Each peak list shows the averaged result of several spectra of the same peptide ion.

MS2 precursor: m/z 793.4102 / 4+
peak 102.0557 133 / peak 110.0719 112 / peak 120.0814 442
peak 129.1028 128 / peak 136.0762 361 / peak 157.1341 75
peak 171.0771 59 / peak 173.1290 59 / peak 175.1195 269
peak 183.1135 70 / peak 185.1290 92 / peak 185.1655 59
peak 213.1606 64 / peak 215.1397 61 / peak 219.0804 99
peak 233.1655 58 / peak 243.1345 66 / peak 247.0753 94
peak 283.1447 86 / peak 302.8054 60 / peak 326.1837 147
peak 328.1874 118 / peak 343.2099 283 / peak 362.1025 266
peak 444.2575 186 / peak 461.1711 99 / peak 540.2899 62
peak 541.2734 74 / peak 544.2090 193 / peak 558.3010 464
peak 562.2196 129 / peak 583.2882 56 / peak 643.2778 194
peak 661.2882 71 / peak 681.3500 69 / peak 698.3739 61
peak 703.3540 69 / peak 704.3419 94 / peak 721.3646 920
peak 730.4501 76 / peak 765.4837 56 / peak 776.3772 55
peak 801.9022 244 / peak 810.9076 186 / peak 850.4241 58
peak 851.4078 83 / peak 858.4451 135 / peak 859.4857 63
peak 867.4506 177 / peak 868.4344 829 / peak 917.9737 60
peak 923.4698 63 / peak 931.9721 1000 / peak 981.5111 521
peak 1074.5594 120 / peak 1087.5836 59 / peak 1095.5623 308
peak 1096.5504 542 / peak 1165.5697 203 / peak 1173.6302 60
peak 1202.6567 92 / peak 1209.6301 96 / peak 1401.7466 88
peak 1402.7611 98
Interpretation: DMDVTVKPAAHPVGTTLEVLDLFYNTPAR
Certainty: 0.99
Lower-ranked matches: none
Chemical formula: C142H224N36O44S | Monoisotopic mass: 3169.6118 Da | Backbone bonds with an ion: 19 of 28 | Stretches of unproven order: D1-M2, K7-H11, P12-V13, G14-T16, P27-A28
Assigned peaks:
* 102.0557 = immonium E
* 110.0719 = immonium H
* 120.0814 = immonium F
* 136.0762 = immonium Y
* 175.1195 = y1
* 185.1655 = internal VL-CO
* 213.1606 = internal VL
* 215.1397 = internal TL
* 219.0804 = a2
* 243.1345 = internal LE
* 247.0753 = b2
* 326.1837 = y3-NH3
* 328.1874 = internal VLD
* 343.2099 = y3
* 362.1025 = b3
* 444.2575 = y4
* 461.1711 = b4
* 540.2899 = y5-H2O
* 541.2734 = y5-NH3
* 544.2090 = b5-H2O
* 558.3010 = y5
* 562.2196 = b5
* 583.2882 = b11 2+
* 643.2778 = b6-H2O
* 661.2882 = b6
* 681.3500 = b13 2+
* 703.3540 = y6-H2O
* 704.3419 = y6-NH3
* 721.3646 = y6
* 801.9022 = b16-H2O 2+
* 810.9076 = b16 2+
* 850.4241 = y7-H2O
* 851.4078 = y7-NH3
* 858.4451 = b17-H2O 2+
* 867.4506 = b17 2+
* 868.4344 = y7
* 931.9721 = b18 2+
* 981.5111 = y8
* 1095.5623 = b21 2+
* 1096.5504 = y9
* 1165.5697 = b11
* 1209.6301 = y10

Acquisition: Sample origin: Escherichia coli. Fragmentation by HCD.